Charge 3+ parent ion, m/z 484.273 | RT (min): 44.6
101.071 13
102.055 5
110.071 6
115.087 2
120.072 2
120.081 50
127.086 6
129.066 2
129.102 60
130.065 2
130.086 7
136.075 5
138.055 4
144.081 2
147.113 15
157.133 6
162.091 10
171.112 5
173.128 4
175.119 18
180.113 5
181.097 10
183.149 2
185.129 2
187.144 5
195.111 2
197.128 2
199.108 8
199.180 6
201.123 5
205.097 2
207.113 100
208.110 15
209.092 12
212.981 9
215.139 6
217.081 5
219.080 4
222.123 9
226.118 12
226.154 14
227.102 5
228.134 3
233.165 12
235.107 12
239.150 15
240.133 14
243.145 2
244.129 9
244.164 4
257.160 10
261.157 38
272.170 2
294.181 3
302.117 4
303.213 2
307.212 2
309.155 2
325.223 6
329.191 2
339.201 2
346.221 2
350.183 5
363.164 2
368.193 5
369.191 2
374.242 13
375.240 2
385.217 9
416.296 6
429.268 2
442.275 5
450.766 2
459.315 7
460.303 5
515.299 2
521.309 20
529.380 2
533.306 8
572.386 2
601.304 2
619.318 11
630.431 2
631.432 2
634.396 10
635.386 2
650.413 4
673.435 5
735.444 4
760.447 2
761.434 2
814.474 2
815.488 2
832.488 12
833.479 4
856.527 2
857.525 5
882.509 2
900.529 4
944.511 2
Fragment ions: 147.113 -> y1 | 261.157 -> y2 | 374.242 -> y3 | 521.309 -> y4 | 634.396 -> y5 | 735.444 -> y6 | 832.488 -> y7 | 235.107 -> b2 | 363.164 -> b3 | 619.318 -> b5 | 129.102 -> y1-H2O | 130.086 -> y1-NH3 | 243.145 -> y2-H2O | 244.129 -> y2-NH3 | 814.474 -> y7-H2O | 601.304 -> b5-H2O | 350.183 -> b6-NH3++ | 207.113 -> a2 | 385.217 -> QKQ internal | 101.071 -> immonium Q | 120.081 -> immonium F
Best candidate: SFQKQPTIFLNK, very high, 99%
Mods: none; Formula: C68H107N17O18; Residues the ladder does not order: S1-F2, K4-Q5

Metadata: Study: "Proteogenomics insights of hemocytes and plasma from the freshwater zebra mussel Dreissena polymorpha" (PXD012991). The sample is from Dreissena polymorpha. Digestion protease: trypsin. The data come from Q Exactive.